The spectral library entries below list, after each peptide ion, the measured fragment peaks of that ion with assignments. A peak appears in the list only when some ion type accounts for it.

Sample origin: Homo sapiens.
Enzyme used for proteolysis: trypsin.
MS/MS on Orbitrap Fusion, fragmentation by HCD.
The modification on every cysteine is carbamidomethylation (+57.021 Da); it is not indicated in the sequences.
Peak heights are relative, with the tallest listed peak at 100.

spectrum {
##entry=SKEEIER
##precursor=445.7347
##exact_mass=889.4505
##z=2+
m/z (Th)	I(rel)	Ion
675.334	100	y5
546.290	28	y4
216.135	26	b2
175.120	18	y1
402.218	17	y6^2+
84.082	14	immonium K-NH3
417.251	11	y3
657.323	10	y5-H2O
345.179	8	b3
86.097	8	immonium L/I
393.704	7	y6-NH3^2+
198.125	7	b2-H2O
436.729	7	p-H2O^2+
437.224	5	p-NH3^2+
304.163	5	y2
199.109	5	b2-NH3
327.169	4	b3-H2O
102.056	4	immonium E
528.278	3	y4-H2O
287.137	3	y2-NH3
474.221	2	b4
}
P(correct): 0.99

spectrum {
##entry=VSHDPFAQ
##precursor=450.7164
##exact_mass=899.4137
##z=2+
m/z (Th)	I(rel)	Ion
147.077	100	y1
72.082	90	immonium V
130.050	55	y1-NH3
70.066	44	immonium P
439.195	39	b4
120.081	32	immonium F
218.114	29	y2
84.045	21	immonium Q-NH3
110.072	21	immonium H
101.072	20	immonium Q
253.094	18	int(HD)
683.317	17	b6
201.088	16	y2-NH3
340.127	15	int(SHD)
754.353	13	b7
324.168	7	b3
}
P(correct): 0.95